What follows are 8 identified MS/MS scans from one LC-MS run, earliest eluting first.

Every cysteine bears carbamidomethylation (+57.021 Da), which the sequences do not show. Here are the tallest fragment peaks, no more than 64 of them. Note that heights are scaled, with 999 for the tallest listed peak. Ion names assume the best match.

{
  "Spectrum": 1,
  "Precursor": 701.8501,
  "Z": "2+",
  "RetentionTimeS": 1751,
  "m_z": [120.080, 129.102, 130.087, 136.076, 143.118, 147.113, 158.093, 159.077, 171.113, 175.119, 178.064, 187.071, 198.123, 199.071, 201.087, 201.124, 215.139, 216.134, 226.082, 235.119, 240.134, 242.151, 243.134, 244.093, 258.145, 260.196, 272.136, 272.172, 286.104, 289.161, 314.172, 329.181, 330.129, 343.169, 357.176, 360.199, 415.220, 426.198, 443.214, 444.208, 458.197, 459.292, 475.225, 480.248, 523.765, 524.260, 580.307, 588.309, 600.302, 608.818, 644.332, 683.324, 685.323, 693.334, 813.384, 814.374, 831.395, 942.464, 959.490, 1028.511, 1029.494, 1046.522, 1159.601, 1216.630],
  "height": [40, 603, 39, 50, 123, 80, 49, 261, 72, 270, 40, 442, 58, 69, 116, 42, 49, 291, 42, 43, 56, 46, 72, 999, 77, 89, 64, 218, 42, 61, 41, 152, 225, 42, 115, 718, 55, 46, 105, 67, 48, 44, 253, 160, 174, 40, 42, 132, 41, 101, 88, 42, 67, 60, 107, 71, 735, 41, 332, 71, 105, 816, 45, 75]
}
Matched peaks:
y1: 175.119
y2: 289.161
y3: 360.199
y4: 475.225
y5: 588.309
y7: 831.395
y8: 959.490
y8++: 480.248
y9: 1046.522
y9++: 523.765
y10: 1159.601
y10++: 580.307
y11: 1216.630
y11++: 608.818
y12++: 644.332
b2: 187.071
b3: 244.093
b4: 357.176
b5: 444.208
y1-NH3: 158.093
y2-NH3: 272.136
y3-NH3: 343.169
y4-NH3: 458.197
y6-NH3: 685.323
y7-H2O: 813.384
y7-NH3: 814.374
y8-NH3: 942.464
y9-H2O: 1028.511
y9-NH3: 1029.494
y11-NH3++: 600.302
b3-H2O: 226.082
b5-H2O: 426.198
a2: 159.077
a4: 329.181
precursor-NH3++: 693.334
int. GL-CO: 143.118
int. GL: 171.113
int. SK-H2O: 198.123
int. LS: 201.124
int. SK: 216.134
int. KE-H2O: 240.134
int. AGL: 242.151
int. KE: 258.145
Peptide: DAGLSKENIDANR, probability 0.99
Modified residues: none | Calculated monoisotopic mass: 1401.6848 Da | Matched intensity: 78% | Observed mass: 1401.686 Da

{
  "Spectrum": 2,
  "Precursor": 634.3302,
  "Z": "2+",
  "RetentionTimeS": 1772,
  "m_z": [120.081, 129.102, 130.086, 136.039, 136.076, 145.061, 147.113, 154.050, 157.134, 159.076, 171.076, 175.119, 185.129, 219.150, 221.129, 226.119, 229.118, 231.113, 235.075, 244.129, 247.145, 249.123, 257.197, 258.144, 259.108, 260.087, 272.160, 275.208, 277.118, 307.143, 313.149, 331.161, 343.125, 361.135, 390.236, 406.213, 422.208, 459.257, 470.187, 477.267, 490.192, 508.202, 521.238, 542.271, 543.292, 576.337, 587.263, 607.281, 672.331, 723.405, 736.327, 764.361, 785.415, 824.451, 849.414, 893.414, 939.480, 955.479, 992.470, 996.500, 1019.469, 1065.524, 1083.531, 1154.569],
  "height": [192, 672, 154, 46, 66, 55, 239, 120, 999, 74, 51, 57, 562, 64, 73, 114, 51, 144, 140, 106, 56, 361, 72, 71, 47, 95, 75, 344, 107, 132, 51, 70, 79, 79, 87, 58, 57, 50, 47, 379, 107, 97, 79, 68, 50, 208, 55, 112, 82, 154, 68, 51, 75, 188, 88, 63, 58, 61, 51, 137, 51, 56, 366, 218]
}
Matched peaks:
y1: 147.113
y2: 275.208
y3: 390.236
y4: 477.267
y5: 576.337
y6: 723.405
y7: 824.451
y8: 939.480
y9: 996.500
y10: 1083.531
y10++: 542.271
y11: 1154.569
b2: 185.129
b3: 272.160
y1-H2O: 129.102
y1-NH3: 130.086
y2-H2O: 257.197
y4-H2O: 459.257
y10-H2O: 1065.524
a2: 157.134
int. SG: 145.061
int. AS: 159.076
int. FV-CO: 219.150
int. TF-CO: 221.129
int. TF-H2O: 231.113
int. DK: 244.129
int. FV: 247.145
int. TF: 249.123
int. SGD: 260.087
int. SDK-H2O: 313.149
int. SDK: 331.161
int. SGDT: 361.135
imm F: 120.081
Peptide: IASGDTFVSDKK, probability 0.99
Modified residues: none | Calculated monoisotopic mass: 1266.6456 Da | Matched intensity: 74% | Observed mass: 1266.646 Da

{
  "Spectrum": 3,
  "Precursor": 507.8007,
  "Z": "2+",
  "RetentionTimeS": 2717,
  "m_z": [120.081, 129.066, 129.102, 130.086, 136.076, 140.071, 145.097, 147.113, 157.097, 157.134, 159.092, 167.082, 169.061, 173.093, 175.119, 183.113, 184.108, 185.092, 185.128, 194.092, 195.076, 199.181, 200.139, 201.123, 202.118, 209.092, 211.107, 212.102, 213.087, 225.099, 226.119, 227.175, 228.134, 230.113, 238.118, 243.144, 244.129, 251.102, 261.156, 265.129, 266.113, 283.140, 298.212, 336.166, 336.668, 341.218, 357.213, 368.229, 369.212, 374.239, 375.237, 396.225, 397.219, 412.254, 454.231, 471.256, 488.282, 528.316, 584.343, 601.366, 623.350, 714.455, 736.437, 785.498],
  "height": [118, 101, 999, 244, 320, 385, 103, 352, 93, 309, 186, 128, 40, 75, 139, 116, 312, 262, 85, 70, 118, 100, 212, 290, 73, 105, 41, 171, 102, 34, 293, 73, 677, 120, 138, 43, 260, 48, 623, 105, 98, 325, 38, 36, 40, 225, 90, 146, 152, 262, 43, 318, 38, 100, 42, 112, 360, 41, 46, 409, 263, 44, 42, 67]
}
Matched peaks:
y1: 147.113
y2: 261.156
y3: 374.239
y4: 488.282
y5: 601.366
y6: 714.455
b2: 230.113
y1-H2O: 129.102
y1-NH3: 130.086
y2-H2O: 243.144
y2-NH3: 244.129
y3-NH3: 357.213
y4-NH3: 471.256
y5-NH3: 584.343
b2-H2O: 212.102
b2-NH3: 213.087
b3-H2O: 283.140
b4-H2O: 396.225
b6-H2O: 623.350
b7-H2O: 736.437
a2: 202.118
int. AII: 298.212
int. IIN: 341.218
int. AIIN: 412.254
Peptide: QTAIINLNK, probability 0.99
Modified residues: none | Calculated monoisotopic mass: 1013.5869 Da | Matched intensity: 49% | Observed mass: 1013.587 Da

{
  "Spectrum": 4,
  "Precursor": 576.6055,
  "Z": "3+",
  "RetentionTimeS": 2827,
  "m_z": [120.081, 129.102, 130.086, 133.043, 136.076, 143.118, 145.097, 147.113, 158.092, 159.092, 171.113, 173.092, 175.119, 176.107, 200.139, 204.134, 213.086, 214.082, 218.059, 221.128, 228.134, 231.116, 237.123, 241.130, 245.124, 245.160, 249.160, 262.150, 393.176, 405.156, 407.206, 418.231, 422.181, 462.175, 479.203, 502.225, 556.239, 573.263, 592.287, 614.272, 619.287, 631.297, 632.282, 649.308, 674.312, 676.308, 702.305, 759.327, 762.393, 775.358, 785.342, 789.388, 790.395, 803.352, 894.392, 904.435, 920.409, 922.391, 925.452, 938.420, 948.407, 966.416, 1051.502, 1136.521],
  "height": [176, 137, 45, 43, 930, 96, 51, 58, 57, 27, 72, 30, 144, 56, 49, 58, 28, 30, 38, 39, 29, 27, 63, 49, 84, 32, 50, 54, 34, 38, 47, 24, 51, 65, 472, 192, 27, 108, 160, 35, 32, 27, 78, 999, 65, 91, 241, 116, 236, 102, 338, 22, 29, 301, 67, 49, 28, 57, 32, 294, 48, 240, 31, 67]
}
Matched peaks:
y1: 175.119
y2: 262.150
y3: 422.181
y4: 479.203
y5: 592.287
y6: 649.308
y7: 762.393
y8: 925.452
b4: 502.225
b5: 573.263
b6: 702.305
b7: 803.352
b8: 966.416
b10: 1136.521
y1-NH3: 158.092
y2-NH3: 245.124
y3-NH3: 405.156
y4-NH3: 462.175
y6-H2O: 631.297
y6-NH3: 632.282
b2-NH3: 241.130
b5-NH3: 556.239
b7-H2O: 785.342
b7-H2O++: 393.176
b8-H2O: 948.407
a6: 674.312
a7: 775.358
a8: 938.420
int. IG-CO: 143.118
int. IG: 171.113
int. GC: 218.059
int. GLG: 228.134
imm C(cam): 133.043
imm Y: 136.076
Peptide: TREDAETYIGLGCSR, probability 0.99
Modified residues: only the fixed ones | Calculated monoisotopic mass: 1726.7944 Da | Matched intensity: 79% | Observed mass: 1726.795 Da

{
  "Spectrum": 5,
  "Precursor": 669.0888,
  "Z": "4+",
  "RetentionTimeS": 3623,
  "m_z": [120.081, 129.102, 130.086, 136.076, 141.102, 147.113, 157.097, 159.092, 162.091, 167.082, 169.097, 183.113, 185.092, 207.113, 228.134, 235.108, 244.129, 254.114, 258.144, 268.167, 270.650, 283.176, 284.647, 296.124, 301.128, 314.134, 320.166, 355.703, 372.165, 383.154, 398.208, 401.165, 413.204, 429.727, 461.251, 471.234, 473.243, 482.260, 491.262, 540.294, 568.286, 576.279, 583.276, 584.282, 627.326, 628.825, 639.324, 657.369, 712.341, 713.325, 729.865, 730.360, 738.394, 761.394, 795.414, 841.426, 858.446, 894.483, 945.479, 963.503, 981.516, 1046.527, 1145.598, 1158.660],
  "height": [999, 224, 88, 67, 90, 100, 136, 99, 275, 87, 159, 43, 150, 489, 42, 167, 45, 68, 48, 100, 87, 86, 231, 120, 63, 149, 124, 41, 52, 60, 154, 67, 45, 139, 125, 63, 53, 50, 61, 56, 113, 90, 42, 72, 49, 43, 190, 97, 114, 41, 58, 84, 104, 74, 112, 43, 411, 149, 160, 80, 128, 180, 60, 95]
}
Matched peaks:
y1: 147.113
y3: 461.251
y4: 576.279
y6: 761.394
y7: 858.446
y7++: 429.727
y8: 945.479
y8++: 473.243
y9: 1046.527
y10: 1145.598
y13++: 729.865
b2: 235.108
y1-H2O: 129.102
y1-NH3: 130.086
y2-NH3: 258.144
y7-NH3: 841.426
a2: 207.113
int. PA-CO: 141.102
int. VG: 157.097
int. SP-H2O: 167.082
int. PA: 169.097
int. SP: 185.092
int. AVG: 228.134
int. KD: 244.129
int. PAV: 268.167
int. PGK: 283.176
int. PSE-H2O: 296.124
int. YH: 301.128
int. PSE: 314.134
int. YHA: 372.165
int. SPSE: 401.165
int. PSEV: 413.204
int. AVYH: 471.234
int. PAVYH: 568.286
int. PGKDW: 584.282
int. PAVYHA: 639.324
int. PGKDWQ: 712.341
imm F: 120.081
imm Y: 136.076
imm W: 159.092
y13++ isotope: 730.360
Peptide: FSPAVYHAVGVSPSEVTSPGKDWQK, probability 0.90
Modified residues: none | Calculated monoisotopic mass: 2672.3235 Da | Matched intensity: 72% | Observed mass: 2672.326 Da

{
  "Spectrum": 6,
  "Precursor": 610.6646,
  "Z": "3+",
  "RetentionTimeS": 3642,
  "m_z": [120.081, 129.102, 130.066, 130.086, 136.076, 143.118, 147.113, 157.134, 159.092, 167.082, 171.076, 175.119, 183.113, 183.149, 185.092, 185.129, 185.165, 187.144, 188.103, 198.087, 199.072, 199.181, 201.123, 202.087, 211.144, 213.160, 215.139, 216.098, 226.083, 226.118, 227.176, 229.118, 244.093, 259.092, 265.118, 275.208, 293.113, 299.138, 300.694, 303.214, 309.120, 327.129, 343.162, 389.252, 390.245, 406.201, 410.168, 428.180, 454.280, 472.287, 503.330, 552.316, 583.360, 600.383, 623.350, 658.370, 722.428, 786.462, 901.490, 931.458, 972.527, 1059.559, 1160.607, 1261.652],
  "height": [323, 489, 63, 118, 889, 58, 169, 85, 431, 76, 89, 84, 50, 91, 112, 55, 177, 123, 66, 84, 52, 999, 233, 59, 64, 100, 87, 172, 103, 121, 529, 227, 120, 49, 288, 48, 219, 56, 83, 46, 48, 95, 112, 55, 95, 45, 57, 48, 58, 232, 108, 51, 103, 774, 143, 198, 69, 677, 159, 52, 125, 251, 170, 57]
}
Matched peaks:
y1: 147.113
y2: 303.214
y3: 390.245
y4: 503.330
y5: 600.383
y5++: 300.694
y6: 786.462
y7: 901.490
y8: 972.527
y9: 1059.559
y10: 1160.607
y11: 1261.652
b2: 227.176
y1-H2O: 129.102
y1-NH3: 130.086
y5-NH3: 583.360
a2: 199.181
int. LS-H2O: 183.113
int. PL-CO: 183.149
int. LV-CO: 185.165
int. NT-CO: 188.103
int. NT-H2O: 198.087
int. LS: 201.123
int. PL: 211.144
int. LV: 213.160
int. NT: 216.098
int. EN-H2O: 226.083
int. VE: 229.118
int. EN: 244.093
int. VEN: 343.162
int. PLSR: 454.280
imm W: 159.092
Peptide: ILVENTTSADWPLSRK, probability 0.99
Modified residues: none | Calculated monoisotopic mass: 1828.9683 Da | Matched intensity: 64% | Observed mass: 1828.972 Da

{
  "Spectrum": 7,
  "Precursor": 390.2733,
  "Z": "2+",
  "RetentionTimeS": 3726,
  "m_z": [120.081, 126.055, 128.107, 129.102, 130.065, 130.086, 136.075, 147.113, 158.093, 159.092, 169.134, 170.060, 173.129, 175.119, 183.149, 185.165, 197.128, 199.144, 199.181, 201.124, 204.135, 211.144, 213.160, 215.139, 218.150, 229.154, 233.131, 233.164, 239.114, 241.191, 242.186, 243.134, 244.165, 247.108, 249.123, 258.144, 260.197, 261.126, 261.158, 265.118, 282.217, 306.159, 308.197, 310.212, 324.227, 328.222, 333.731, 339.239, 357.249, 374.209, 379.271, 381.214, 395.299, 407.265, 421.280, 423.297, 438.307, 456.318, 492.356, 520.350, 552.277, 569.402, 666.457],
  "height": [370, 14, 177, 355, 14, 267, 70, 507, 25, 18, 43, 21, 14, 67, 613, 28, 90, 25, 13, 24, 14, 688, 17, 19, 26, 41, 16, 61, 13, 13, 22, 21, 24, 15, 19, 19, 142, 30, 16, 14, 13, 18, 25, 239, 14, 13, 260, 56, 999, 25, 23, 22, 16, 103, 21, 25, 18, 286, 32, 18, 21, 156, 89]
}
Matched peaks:
y1: 147.113
y2: 260.197
y3: 357.249
y4: 456.318
y5: 569.402
y6: 666.457
y6++: 333.731
b2: 211.144
b3: 324.227
b4: 423.297
b5: 520.350
y1-H2O: 129.102
y1-NH3: 130.086
y2-H2O: 242.186
y3-H2O: 339.239
y4-H2O: 438.307
a2: 183.149
a4: 395.299
a5: 492.356
int. VP-CO: 169.134
int. LV-CO: 185.165
int. VP: 197.128
int. LV: 213.160
int. PLV: 310.212
int. PLVP: 407.265
Peptide: IPLVPLK, probability 0.99
Modified residues: none | Calculated monoisotopic mass: 778.5317 Da | Matched intensity: 78% | Observed mass: 778.532 Da

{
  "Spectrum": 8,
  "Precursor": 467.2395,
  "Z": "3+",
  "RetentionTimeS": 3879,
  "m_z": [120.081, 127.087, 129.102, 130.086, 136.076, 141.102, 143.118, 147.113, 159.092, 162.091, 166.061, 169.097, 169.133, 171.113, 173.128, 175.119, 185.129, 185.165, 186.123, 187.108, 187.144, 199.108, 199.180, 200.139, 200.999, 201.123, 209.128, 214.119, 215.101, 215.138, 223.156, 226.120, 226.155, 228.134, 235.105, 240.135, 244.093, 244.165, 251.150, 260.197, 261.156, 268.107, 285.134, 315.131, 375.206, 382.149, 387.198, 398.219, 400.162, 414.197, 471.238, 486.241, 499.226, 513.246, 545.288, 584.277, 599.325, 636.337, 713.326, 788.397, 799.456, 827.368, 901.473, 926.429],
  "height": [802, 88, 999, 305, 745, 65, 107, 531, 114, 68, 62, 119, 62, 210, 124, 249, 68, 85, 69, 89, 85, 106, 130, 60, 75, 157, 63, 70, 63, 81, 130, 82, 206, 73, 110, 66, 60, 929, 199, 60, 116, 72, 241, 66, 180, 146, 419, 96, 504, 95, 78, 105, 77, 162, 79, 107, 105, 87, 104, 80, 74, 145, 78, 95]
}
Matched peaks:
y1: 147.113
y2: 244.165
y3: 375.206
y7: 788.397
y8: 901.473
b2: 215.101
b4: 499.226
b8: 926.429
b9++: 513.246
y1-H2O: 129.102
y1-NH3: 130.086
y2-H2O: 226.155
a2: 187.108
int. FHL: 398.219
int. DFH: 400.162
int. AENV: 414.197
imm F: 120.081
Peptide: VDFHLAENVMPK, probability 0.99
Modified residues: none | Calculated monoisotopic mass: 1398.6966 Da | Matched intensity: 48% | Observed mass: 1398.697 Da

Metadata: Species sampled: Treponema denticola ATCC 35405. Conditions of this sample: strain: ATCC 35405. Enzyme used for proteolysis: trypsin. Instrument | Q Exactive.